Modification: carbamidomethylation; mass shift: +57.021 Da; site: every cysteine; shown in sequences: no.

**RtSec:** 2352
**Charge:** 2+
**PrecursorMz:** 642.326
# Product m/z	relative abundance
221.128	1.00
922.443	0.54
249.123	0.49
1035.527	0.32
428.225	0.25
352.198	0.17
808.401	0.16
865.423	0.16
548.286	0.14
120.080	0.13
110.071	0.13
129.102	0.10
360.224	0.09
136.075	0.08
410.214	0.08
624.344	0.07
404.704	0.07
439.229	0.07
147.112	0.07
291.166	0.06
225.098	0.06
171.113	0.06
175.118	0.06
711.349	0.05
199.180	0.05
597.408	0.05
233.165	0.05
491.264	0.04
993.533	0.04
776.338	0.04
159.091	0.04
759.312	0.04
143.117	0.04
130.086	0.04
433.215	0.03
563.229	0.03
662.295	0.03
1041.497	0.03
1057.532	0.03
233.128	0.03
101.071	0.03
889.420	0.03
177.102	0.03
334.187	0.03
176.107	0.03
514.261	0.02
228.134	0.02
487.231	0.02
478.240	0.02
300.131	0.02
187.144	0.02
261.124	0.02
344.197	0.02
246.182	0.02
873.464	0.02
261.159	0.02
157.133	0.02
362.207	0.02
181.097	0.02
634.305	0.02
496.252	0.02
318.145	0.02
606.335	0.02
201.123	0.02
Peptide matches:
- TFLGGPYGMNVK - almost certain, 99%
Modifications: none
Chemical formula: C59H90N14O16S
Calculated mass: 1282.6380 Da
Intensity explained: 70%
Bond coverage: 10 of 11
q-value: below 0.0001
Measured neutral mass: 1282.637 Da
Fragment assignments: 221.128 = a2 | 922.443 = y9 | 249.123 = b2 | 1035.527 = y10 | 808.401 = y7 | 865.423 = y8 | 548.286 = y5 | 120.080 = F immonium | 129.102 = y1-H2O | 360.224 = y3 | 136.075 = Y immonium | 404.704 = y7++ | 147.112 = y1 | 171.113 = LG internal | 711.349 = y6 | 233.165 = FL-CO internal | 491.264 = y4 | 143.117 = LG-CO internal | 130.086 = y1-NH3 | 433.215 = y8++ | 563.229 = PYGMN internal | 662.295 = PYGMNV internal | 233.128 = PY-CO internal | 228.134 = LGG internal | 261.124 = PY internal | 344.197 = b3-H2O | 246.182 = y2 | 261.159 = FL internal | 362.207 = b3 | 318.145 = GPY internal

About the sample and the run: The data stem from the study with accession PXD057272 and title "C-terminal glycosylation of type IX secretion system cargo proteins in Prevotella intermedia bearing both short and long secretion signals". The sample was obtained from Prevotella intermedia ATCC 25611 = DSM 20706. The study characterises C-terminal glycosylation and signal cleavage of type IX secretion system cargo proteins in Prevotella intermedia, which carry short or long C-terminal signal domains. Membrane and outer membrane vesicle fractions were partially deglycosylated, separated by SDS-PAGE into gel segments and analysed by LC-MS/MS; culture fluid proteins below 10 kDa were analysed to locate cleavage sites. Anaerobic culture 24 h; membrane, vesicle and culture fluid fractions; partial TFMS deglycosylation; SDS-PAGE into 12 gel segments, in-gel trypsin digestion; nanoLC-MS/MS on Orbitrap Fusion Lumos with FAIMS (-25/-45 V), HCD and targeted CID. The sample: strain: ATCC 25611; medium: brain-heart infusion and tryptic soy broth with hemin, vitamin K and cysteine; time: 24 h growth. Digestion of the proteins employed trypsin. Acquired on Orbitrap Fusion Lumos.